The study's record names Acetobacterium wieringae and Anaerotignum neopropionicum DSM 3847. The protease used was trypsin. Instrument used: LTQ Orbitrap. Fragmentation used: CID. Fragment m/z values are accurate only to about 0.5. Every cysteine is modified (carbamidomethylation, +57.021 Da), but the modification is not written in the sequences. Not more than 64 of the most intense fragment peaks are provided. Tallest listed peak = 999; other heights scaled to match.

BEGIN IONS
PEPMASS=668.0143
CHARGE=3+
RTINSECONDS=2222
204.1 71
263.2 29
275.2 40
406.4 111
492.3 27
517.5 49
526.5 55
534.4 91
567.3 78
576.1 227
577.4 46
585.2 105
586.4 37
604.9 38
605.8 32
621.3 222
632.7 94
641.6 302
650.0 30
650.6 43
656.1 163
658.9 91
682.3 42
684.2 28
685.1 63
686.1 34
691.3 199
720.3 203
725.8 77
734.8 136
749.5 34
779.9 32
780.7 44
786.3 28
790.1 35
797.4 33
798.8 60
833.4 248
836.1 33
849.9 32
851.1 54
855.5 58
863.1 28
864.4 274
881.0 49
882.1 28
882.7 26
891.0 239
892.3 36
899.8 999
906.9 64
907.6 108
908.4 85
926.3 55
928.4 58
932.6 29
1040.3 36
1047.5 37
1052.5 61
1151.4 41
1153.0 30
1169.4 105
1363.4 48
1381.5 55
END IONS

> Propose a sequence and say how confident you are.
  QIAENAGLEGSVIVSQMAGK, 0.98

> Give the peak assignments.
899.8: b18(2+); 641.6: b13(2+); 864.4: b17(2+); 833.4: y8; 891.0: b18-H2O(2+); 576.1: b12-H2O(2+); 621.3: y6; 720.3: y7; 691.3: b14(2+); 734.8: b15(2+); 406.4: y4; 1169.4: b12; 585.2: b12(2+); 632.7: b13-H2O(2+); 534.4: y5; 725.8: b15-H2O(2+); 204.1: y2; 1052.5: b11-H2O; 855.5: b17-H2O(2+); 926.3: b9; 1381.5: b14; 881.0: y18(2+); 275.2: y3; 797.4: b8; 932.6: y9; 684.2: b7; 492.3: b10(2+)